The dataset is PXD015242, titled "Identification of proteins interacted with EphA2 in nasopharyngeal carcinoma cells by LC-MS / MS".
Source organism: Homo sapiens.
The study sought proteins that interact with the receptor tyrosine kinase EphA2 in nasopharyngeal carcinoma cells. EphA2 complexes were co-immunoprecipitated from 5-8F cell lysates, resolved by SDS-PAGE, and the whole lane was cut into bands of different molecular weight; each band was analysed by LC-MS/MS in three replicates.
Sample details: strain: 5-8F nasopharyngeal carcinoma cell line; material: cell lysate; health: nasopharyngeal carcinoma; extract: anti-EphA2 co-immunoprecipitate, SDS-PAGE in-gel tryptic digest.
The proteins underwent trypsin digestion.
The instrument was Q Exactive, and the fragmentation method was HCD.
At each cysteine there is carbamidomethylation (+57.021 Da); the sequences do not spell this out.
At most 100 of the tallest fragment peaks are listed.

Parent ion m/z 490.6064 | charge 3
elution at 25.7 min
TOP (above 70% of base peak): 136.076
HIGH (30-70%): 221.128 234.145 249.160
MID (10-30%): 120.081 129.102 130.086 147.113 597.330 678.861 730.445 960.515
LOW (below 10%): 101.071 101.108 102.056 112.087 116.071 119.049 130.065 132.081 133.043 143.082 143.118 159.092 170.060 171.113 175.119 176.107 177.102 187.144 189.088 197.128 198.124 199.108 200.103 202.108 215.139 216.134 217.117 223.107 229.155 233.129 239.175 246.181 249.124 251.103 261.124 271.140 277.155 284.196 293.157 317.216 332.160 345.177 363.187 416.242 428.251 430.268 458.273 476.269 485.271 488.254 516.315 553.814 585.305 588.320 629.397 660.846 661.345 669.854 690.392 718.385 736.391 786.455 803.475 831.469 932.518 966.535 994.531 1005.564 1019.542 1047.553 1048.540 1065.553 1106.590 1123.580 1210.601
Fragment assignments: 147.113 y1 +K | 234.145 y2 +S | 363.187 y3 +E | 476.269 y4 +L | 736.391 y6 +PY | 1005.564 y8 +IR | 553.814 y9++ +T | 597.330 y10++ +S | 678.861 y11++ +Y | 277.155 b2 +LY | 831.469 b7 | 416.242 b7++ | 994.531 b8 +Y | 129.102 y1-H2O | 130.086 y1-NH3 | 216.134 y2-H2O | 217.117 y2-NH3 | 345.177 y3-H2O | 588.320 y10-H2O++ | 669.854 y11-H2O++ | 249.160 a2 | 803.475 a7 | 966.535 a8 | 187.144 int TI-CO | 189.088 int ST | 197.128 int TI-H2O | 215.139 int TI | 223.107 int YS-CO | 233.129 int PY-CO | 251.103 int YS | 261.124 int PY | 458.273 int STIR | 101.108 imm K | 102.056 imm E | 112.087 imm R-NH3 | 136.076 imm Y
Suggested sequence: LYSTIRPYLESK
Confidence in the match: near certain, 99%
Mods: none
Formula: C68H108N16O20
From protein: RRP12-like protein (RRP12, Q5JTH9)
Organism: Homo sapiens
Neutral mass: 1468.797 Da
Order not fixed by the main ion series: I5-R6
Further peaks fit a co-eluting peptide: TFTLAQAVK, charge 2, m/z 489.79; its peaks: 246.181 y2 | 249.124 b2 | 317.216 y3 | 516.315 y5 | 629.397 y6 | 730.445 y7